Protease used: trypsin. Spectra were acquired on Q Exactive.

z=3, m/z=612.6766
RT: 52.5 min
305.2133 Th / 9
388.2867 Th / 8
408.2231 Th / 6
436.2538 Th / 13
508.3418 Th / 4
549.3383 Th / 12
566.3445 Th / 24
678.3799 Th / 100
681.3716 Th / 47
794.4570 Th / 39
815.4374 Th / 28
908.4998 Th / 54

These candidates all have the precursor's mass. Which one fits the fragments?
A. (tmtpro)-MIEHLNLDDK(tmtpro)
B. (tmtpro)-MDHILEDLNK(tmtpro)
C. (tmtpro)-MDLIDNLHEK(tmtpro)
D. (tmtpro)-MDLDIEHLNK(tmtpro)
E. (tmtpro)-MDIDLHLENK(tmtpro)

Answer: A

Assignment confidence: 99%
Fragment annotation: 678.3799 is b3, 908.4998 is y5, 681.3716 is y3, 794.4570 is y4, 815.4374 is b4, 566.3445 is y2, 436.2538 is b1, 549.3383 is b2, 305.2133 is tag ion, 408.2231 is b4^2+